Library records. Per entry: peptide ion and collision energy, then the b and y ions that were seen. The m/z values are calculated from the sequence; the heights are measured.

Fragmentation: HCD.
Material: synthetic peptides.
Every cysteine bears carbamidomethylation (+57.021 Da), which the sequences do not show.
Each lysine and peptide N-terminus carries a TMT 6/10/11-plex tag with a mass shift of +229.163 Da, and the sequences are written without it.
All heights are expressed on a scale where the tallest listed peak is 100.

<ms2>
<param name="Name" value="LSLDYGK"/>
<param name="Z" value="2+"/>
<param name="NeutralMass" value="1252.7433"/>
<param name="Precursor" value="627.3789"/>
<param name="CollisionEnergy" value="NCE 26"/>
<data>
<pt Mz="658.397" int="100" label="b4"/>
<pt Mz="596.361" int="89" label="y3"/>
<pt Mz="911.504" int="61" label="y6"/>
<pt Mz="343.254" int="41" label="b1"/>
<pt Mz="711.387" int="26" label="y4"/>
<pt Mz="430.286" int="18" label="b2"/>
<pt Mz="433.297" int="15" label="y2"/>
<pt Mz="543.370" int="14" label="b3"/>
<pt Mz="824.472" int="14" label="y5"/>
<pt Mz="821.461" int="9" label="b5"/>
<pt Mz="376.276" int="7" label="y1"/>
<pt Mz="878.482" int="3" label="b6"/>
</data>
</ms2>

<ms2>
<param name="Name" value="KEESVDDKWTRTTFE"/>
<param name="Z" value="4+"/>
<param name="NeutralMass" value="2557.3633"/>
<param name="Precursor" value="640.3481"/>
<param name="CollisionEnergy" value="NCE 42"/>
<data>
<pt Mz="631.337" int="100" label="b7++"/>
<pt Mz="573.824" int="97" label="b6++"/>
<pt Mz="649.359" int="73" label="y8++"/>
<pt Mz="423.260" int="71" label="b3++"/>
<pt Mz="540.313" int="70" label="b8+++"/>
<pt Mz="358.739" int="61" label="b2++"/>
<pt Mz="466.776" int="58" label="b4++"/>
<pt Mz="295.129" int="55" label="y2"/>
<pt Mz="148.060" int="54" label="y1"/>
<pt Mz="294.218" int="51" label="b1++"/>
<pt Mz="706.872" int="36" label="y9++"/>
<pt Mz="516.310" int="27" label="b5++"/>
<pt Mz="602.340" int="27" label="b9+++"/>
<pt Mz="940.452" int="24" label="y7"/>
<pt Mz="587.428" int="23" label="b1"/>
<pt Mz="754.373" int="22" label="y6"/>
<pt Mz="636.022" int="17" label="b10+++"/>
<pt Mz="653.325" int="17" label="y5"/>
<pt Mz="857.436" int="15" label="y12++"/>
<pt Mz="932.545" int="13" label="b4"/>
<pt Mz="845.513" int="10" label="b3"/>
<pt Mz="1261.668" int="9" label="b7"/>
<pt Mz="688.056" int="8" label="b11+++"/>
<pt Mz="764.386" int="8" label="y10++"/>
<pt Mz="809.966" int="8" label="b8++"/>
</data>
</ms2>

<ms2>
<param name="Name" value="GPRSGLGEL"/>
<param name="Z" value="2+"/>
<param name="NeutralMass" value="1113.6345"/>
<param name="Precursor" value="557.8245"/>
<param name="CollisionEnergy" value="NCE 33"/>
<data>
<pt Mz="492.277" int="100" label="b8++"/>
<pt Mz="132.102" int="13" label="y1"/>
<pt Mz="287.192" int="8" label="b1"/>
<pt Mz="427.756" int="8" label="b7++"/>
<pt Mz="314.192" int="7" label="b4++"/>
<pt Mz="399.245" int="5" label="b6++"/>
<pt Mz="828.457" int="5" label="y8"/>
<pt Mz="318.166" int="4" label="y3"/>
<pt Mz="342.703" int="4" label="b5++"/>
<pt Mz="261.145" int="3" label="y2"/>
<pt Mz="983.547" int="3" label="b8"/>
<pt Mz="575.304" int="2" label="y6"/>
<pt Mz="797.483" int="2" label="b6"/>
<pt Mz="854.505" int="2" label="b7"/>
<pt Mz="684.399" int="1" label="b5"/>
</data>
</ms2>

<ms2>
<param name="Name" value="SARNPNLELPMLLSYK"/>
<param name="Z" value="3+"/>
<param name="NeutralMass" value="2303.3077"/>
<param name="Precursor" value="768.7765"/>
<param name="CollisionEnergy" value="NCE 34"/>
<data>
<pt Mz="556.307" int="100" label="b8++"/>
<pt Mz="612.849" int="77" label="b9++"/>
<pt Mz="626.371" int="62" label="y3"/>
<pt Mz="726.895" int="40" label="b11++"/>
<pt Mz="739.455" int="35" label="y4"/>
<pt Mz="783.437" int="30" label="b12++"/>
<pt Mz="539.339" int="27" label="y2"/>
<pt Mz="376.276" int="26" label="y1"/>
<pt Mz="661.375" int="21" label="b10++"/>
<pt Mz="1080.632" int="20" label="y7"/>
<pt Mz="540.820" int="17" label="y7++"/>
<pt Mz="661.883" int="14" label="y9++"/>
<pt Mz="852.539" int="12" label="y5"/>
<pt Mz="329.695" int="10" label="b4++"/>
<pt Mz="491.785" int="9" label="b7++"/>
<pt Mz="839.979" int="9" label="b13++"/>
<pt Mz="1111.606" int="9" label="b8"/>
<pt Mz="1224.690" int="8" label="b9"/>
<pt Mz="435.243" int="7" label="b6++"/>
<pt Mz="883.495" int="5" label="b14++"/>
<pt Mz="983.580" int="5" label="y6"/>
<pt Mz="272.674" int="4" label="b3++"/>
<pt Mz="492.293" int="4" label="y6++"/>
<pt Mz="597.362" int="3" label="y8++"/>
<pt Mz="544.340" int="2" label="b3"/>
<pt Mz="658.383" int="2" label="b4"/>
<pt Mz="1193.717" int="2" label="y8"/>
<pt Mz="317.202" int="1" label="b1"/>
<pt Mz="869.479" int="1" label="b6"/>
</data>
</ms2>

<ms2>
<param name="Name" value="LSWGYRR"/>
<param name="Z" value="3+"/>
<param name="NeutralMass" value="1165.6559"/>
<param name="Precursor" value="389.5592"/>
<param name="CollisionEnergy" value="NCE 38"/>
<data>
<pt Mz="175.119" int="100" label="y1"/>
<pt Mz="343.254" int="56" label="b1"/>
<pt Mz="430.286" int="52" label="b2"/>
<pt Mz="412.712" int="27" label="y6++"/>
<pt Mz="369.196" int="10" label="y5++"/>
<pt Mz="276.156" int="9" label="y4++"/>
<pt Mz="673.387" int="7" label="b4"/>
<pt Mz="551.305" int="6" label="y4"/>
<pt Mz="247.645" int="5" label="y3++"/>
<pt Mz="496.779" int="5" label="b6++"/>
<pt Mz="166.114" int="3" label="y2++"/>
<pt Mz="616.366" int="3" label="b3"/>
<pt Mz="824.416" int="3" label="y6"/>
<pt Mz="331.220" int="2" label="y2"/>
<pt Mz="737.384" int="2" label="y5"/>
<pt Mz="836.450" int="2" label="b5"/>
<pt Mz="494.283" int="1" label="y3"/>
</data>
</ms2>

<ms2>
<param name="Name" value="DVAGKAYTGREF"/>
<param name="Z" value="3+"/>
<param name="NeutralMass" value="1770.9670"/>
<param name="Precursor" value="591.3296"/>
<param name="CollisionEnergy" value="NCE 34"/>
<data>
<pt Mz="714.396" int="100" label="y11++"/>
<pt Mz="582.345" int="91" label="b7++"/>
<pt Mz="500.813" int="71" label="b6++"/>
<pt Mz="345.197" int="64" label="b1"/>
<pt Mz="632.869" int="47" label="b8++"/>
<pt Mz="664.862" int="44" label="y10++"/>
<pt Mz="661.379" int="39" label="b9++"/>
<pt Mz="465.295" int="35" label="b5++"/>
<pt Mz="629.343" int="31" label="y9++"/>
<pt Mz="444.266" int="23" label="b2"/>
<pt Mz="166.086" int="20" label="y1"/>
<pt Mz="515.303" int="15" label="b3"/>
<pt Mz="609.299" int="12" label="y5"/>
<pt Mz="843.400" int="11" label="y7"/>
<pt Mz="508.251" int="8" label="y4"/>
<pt Mz="572.324" int="8" label="b4"/>
<pt Mz="600.832" int="7" label="y8++"/>
<pt Mz="451.230" int="3" label="y3"/>
<pt Mz="295.129" int="2" label="y2"/>
</data>
</ms2>

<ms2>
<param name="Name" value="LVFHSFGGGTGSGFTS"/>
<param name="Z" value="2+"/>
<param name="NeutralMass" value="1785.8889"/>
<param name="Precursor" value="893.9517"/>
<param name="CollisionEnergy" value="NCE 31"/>
<data>
<pt Mz="717.372" int="100" label="b13++"/>
<pt Mz="790.907" int="56" label="b14++"/>
<pt Mz="726.450" int="49" label="b4"/>
<pt Mz="688.862" int="46" label="b12++"/>
<pt Mz="343.254" int="35" label="b1"/>
<pt Mz="645.346" int="34" label="b11++"/>
<pt Mz="813.482" int="34" label="b5"/>
<pt Mz="589.391" int="30" label="b3"/>
<pt Mz="616.835" int="29" label="b10++"/>
<pt Mz="442.323" int="25" label="b2"/>
<pt Mz="566.311" int="25" label="b9++"/>
<pt Mz="841.430" int="21" label="b15++"/>
<pt Mz="960.550" int="21" label="b6"/>
<pt Mz="537.800" int="15" label="b8++"/>
<pt Mz="1017.572" int="15" label="b7"/>
<pt Mz="207.098" int="13" label="y2"/>
<pt Mz="1131.615" int="10" label="b9"/>
<pt Mz="1074.593" int="9" label="b8"/>
<pt Mz="555.241" int="7" label="y6"/>
<pt Mz="1232.662" int="6" label="b10"/>
<pt Mz="1433.737" int="5" label="b13"/>
<pt Mz="827.353" int="4" label="y10"/>
<pt Mz="974.421" int="4" label="y11"/>
<pt Mz="713.310" int="3" label="y8"/>
<pt Mz="106.050" int="2" label="y1"/>
<pt Mz="354.166" int="2" label="y3"/>
</data>
</ms2>